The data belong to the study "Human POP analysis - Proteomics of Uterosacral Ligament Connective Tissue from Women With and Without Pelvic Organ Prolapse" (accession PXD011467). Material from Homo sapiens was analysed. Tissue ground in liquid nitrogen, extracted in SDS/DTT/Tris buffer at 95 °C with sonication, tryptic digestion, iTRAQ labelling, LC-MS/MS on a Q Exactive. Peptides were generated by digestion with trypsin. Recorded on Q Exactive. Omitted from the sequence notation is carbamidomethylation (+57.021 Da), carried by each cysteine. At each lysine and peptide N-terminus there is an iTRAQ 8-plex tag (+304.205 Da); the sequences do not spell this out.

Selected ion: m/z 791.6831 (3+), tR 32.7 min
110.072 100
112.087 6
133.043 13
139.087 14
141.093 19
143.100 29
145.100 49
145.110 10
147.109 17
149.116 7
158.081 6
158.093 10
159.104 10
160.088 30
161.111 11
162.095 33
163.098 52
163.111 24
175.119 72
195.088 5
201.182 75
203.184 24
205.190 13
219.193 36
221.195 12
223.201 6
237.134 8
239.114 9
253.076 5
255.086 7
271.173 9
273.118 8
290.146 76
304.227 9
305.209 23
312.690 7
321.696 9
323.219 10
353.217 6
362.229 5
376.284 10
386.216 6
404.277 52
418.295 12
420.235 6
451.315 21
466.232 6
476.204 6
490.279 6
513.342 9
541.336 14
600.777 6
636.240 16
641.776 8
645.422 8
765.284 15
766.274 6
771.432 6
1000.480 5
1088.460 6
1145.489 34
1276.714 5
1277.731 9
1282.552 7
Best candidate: VHTECCHGD(-h2o)LLECADDR
ID confidence: 0.85
Runners-up: none of these 0.15
Formula: C88[13C]7H149N30[15N]O34S3; Precursor error: +1.0 ppm; Bonds covered: 13 of 16; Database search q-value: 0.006; Source protein: Albumin (ALB, P02768); Taxon: Homo sapiens; Residues whose order the peaks leave open: D9-L11, A14-D15
Annotation: [(110.07, "immonium H"), (290.15, "y2"), (175.12, "y1"), (404.28, "b1"), (1145.49, "y10"), (636.24, "y5"), (765.28, "y6"), (541.34, "b2"), (133.04, "immonium C(cam)"), (376.28, "a1"), (158.09, "y1-NH3"), (271.17, "b2++"), (239.11, "internal HT"), (321.70, "b3++"), (513.34, "a2"), (273.12, "y2-NH3"), (641.78, "y11++"), (1282.55, "y11"), (312.69, "b3-H2O++"), (771.43, "b4"), (386.22, "b4++"), (112.09, "immonium R-NH3"), (1088.46, "y9"), (476.20, "y4"), (466.23, "b5++"), (195.09, "internal HG")]